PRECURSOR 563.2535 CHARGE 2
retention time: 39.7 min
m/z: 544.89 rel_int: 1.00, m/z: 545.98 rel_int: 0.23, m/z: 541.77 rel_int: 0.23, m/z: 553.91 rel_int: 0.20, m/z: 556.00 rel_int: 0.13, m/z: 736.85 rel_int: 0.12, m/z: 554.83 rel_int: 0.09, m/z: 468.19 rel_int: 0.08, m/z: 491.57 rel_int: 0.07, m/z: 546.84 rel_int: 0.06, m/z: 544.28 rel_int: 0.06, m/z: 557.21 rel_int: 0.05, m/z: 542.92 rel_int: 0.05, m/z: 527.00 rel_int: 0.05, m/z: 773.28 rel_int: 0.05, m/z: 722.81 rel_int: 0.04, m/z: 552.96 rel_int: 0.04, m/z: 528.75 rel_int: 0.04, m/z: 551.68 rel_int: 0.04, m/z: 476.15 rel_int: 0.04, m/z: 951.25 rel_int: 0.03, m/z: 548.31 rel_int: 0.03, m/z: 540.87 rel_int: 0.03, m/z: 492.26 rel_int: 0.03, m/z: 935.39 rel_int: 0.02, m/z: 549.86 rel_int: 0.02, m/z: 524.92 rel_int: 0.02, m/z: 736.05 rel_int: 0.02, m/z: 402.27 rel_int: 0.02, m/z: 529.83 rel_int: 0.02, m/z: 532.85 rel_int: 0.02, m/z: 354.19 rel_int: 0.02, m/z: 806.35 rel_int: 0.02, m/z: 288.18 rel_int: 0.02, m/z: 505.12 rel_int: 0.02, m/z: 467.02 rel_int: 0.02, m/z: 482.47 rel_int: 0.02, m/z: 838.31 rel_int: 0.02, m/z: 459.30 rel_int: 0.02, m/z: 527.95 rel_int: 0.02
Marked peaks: 288.18 -> y2+; 402.27 -> y3+; 467.02 -> b3+; 553.91 -> p-H2O++; 806.35 -> y6+; 838.31 -> b6+; 935.39 -> y7+; 951.25 -> b7+
Candidates, best first: {"(+43.01)-FEM(+15.99)EQNLR": 0.40}
Neutral mass: 1124.492 Da

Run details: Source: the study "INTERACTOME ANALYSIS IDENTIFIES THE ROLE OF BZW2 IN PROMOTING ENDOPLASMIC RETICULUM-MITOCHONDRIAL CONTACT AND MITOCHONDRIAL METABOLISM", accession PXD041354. Species of origin: Homo sapiens. Digestion: trypsin. Peptides were fragmented with CID and the spectra were recorded on Orbitrap Fusion. Fragments were measured at unit resolution, so match them within 0.5 m/z.